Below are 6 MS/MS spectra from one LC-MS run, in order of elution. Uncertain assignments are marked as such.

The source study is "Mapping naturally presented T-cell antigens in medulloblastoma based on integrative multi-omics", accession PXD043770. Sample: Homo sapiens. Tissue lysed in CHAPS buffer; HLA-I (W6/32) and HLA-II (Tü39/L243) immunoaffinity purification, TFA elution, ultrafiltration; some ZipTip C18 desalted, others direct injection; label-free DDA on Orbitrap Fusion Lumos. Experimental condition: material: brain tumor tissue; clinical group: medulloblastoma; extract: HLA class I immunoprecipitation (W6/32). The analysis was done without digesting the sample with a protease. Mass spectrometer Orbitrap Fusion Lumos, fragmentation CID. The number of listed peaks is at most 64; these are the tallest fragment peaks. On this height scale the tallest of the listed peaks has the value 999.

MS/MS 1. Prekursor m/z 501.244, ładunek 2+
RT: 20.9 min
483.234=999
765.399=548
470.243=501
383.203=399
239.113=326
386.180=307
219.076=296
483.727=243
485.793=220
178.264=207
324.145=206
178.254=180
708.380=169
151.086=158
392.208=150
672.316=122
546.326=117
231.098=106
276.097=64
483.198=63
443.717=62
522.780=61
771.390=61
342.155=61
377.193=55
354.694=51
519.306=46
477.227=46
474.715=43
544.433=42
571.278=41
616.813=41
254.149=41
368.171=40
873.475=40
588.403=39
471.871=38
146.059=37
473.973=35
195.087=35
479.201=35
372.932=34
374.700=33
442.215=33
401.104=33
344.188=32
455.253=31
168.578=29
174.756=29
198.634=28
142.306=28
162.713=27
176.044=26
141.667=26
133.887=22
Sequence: no reliable match

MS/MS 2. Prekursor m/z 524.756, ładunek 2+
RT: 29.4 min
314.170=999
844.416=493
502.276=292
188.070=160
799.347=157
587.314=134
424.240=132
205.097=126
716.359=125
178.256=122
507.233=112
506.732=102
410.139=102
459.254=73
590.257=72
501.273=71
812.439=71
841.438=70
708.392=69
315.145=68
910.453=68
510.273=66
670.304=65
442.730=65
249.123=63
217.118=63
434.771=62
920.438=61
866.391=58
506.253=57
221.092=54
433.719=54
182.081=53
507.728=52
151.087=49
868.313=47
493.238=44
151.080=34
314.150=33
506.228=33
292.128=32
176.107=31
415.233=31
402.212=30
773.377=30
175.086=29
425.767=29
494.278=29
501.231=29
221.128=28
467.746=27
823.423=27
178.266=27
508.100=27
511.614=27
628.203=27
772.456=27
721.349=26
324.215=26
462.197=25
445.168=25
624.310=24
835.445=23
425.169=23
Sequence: KSGSVQEQW
Reliability: more likely than not
Fragment annotation: 205.097 y1, 221.128 b5-H2O++, 315.145 y2-H2O, 445.168 y3-NH3, 459.254 b5, 462.197 y3, 587.314 b6, 590.257 y4, 716.359 b7, 844.416 b8

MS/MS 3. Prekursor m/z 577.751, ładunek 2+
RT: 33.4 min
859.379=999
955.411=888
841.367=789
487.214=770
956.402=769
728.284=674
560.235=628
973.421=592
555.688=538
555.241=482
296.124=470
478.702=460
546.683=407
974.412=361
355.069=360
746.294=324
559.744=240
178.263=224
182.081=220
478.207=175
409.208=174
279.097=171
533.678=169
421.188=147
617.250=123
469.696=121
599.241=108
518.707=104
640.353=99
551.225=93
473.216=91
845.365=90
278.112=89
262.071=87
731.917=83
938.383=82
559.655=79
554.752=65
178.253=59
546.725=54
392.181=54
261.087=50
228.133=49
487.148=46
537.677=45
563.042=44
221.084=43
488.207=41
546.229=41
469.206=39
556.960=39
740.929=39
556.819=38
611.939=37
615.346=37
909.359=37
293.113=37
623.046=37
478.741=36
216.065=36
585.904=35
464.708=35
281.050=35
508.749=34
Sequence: ESDREELNY
Reliability: highly likely
Fragment annotation: 182.081 y1, 228.133 internal LN, 278.112 y2-H2O, 279.097 y2-NH3, 296.124 y2, 392.181 y3-NH3, 409.208 y3, 421.188 b7-H2O++, 478.207 b8-H2O++, 478.702 b8-NH3++, 487.214 b8++, 488.207 b4, 599.241 b5-H2O, 617.250 b5, 728.284 b6-H2O, 746.294 b6, 841.367 b7-H2O, 859.379 b7, 955.411 b8-H2O, 956.402 b8-NH3, 973.421 b8

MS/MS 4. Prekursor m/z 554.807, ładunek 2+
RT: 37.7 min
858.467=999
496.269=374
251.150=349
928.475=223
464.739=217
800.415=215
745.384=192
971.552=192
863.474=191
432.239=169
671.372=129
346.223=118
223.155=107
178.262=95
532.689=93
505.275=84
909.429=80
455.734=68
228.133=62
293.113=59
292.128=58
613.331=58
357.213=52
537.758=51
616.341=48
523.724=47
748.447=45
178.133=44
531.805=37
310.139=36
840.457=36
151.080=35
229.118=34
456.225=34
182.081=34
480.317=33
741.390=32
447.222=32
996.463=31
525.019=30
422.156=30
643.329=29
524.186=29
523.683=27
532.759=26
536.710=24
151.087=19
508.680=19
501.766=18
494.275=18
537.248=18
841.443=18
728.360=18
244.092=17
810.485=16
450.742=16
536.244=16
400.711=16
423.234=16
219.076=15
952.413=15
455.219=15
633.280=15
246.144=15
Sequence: HLLERVDQV
Reliability: almost certain
Fragment annotation: 223.155 a2, 228.133 y2-H2O, 229.118 y2-NH3, 244.092 internal DQ, 246.144 y2, 251.150 b2, 346.223 b3-H2O, 423.234 b7-H2O++, 432.239 b7++, 496.269 b8++, 616.341 y5, 728.360 y6-NH3, 745.384 y6, 748.447 b6, 840.457 y7-H2O, 841.443 y7-NH3, 858.467 y7, 863.474 b7, 971.552 y8

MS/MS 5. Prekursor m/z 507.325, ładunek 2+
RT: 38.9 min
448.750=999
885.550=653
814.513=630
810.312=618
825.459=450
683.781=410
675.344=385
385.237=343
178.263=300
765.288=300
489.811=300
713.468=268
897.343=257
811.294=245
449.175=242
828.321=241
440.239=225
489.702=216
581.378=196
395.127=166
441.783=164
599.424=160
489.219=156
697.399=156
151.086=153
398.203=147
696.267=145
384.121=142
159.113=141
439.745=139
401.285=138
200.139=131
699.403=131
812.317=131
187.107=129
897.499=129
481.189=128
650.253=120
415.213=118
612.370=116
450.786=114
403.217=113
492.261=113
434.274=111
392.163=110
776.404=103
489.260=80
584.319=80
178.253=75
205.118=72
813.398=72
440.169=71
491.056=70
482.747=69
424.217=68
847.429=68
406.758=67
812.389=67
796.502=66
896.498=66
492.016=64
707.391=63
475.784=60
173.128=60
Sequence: unassigned

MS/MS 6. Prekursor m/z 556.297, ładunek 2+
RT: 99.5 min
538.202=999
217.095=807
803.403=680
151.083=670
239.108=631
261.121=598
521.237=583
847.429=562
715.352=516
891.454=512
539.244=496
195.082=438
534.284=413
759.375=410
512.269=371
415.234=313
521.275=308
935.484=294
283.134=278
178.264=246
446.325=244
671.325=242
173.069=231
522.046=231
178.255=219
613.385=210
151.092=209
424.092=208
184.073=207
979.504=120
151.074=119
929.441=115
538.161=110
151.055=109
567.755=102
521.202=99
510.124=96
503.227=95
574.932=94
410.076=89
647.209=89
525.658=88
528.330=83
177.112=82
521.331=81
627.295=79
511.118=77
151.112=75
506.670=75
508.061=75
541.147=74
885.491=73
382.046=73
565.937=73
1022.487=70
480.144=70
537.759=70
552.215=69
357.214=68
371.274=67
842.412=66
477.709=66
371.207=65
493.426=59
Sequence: no reliable match